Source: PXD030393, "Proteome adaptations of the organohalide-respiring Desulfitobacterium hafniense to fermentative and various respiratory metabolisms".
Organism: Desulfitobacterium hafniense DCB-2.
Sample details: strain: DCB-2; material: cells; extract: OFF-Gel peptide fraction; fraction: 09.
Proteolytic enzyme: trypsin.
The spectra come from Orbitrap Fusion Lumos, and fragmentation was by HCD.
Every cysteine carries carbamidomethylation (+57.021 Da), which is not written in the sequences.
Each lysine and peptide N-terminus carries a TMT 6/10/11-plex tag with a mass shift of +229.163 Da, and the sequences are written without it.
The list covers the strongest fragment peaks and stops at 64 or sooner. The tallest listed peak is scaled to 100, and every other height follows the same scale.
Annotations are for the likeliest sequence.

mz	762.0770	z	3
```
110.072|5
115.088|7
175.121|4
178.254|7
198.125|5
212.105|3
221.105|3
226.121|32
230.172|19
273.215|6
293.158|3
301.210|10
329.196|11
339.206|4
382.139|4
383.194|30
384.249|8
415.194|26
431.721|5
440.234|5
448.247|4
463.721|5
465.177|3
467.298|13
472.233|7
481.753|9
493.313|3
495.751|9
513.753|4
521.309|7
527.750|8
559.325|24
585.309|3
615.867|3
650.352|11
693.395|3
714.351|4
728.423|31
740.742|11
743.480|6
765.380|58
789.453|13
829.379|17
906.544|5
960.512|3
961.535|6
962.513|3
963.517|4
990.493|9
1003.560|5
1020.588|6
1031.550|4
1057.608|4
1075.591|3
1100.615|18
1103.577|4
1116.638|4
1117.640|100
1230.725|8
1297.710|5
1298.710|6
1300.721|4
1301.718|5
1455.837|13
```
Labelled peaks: y1 +R (175.121); y3 +PG (329.196); y5 +GK (743.480); y6 +Y (906.544); y7 +N (1020.588); y8 +P (1117.640); y8^2+ (559.325); y9 +I (1230.725); y9^2+ (615.867); y11 +PQ (1455.837); y11^2+ (728.423); b1 +A (301.210); b2 +M[Oxidation] (448.247); b3 +H (585.309); b3^2+ (293.158); b4 +E (714.351); b5 +D (829.379); b5^2+ (415.194); b6^2+ +P (463.721); b7^2+ +Q (527.750); y7-NH3 (1003.560); y8-NH3 (1100.615); b2-CH4SO (384.249); b3-CH4SO (521.309); b4-CH4SO (650.352); b5-CH4SO (765.380); b7-CH4SO (990.493); b8-CH4SO (1103.577); a1 (273.215); parent-CH4SO^3+ (740.742); internal PQ-CO (198.125); internal PN (212.105); internal PQ (226.121); internal PQI (339.206); internal HED (382.139); internal PNYGK (789.453); imm H (110.072); tag ion (230.172)
Top candidate: AM[Oxidation]HEDPQIPNYGKPGR [very high, 99%]
Modifications: oxidation on M2
Monoisotopic mass: 2283.1836 Da
Precursor mass error: +11.2 ppm
Cleavages seen: 13 of 15
Species: Desulfitobacterium hafniense
Observed mass: 2283.209 Da
Order taken from the database: G12-K13, P14-G15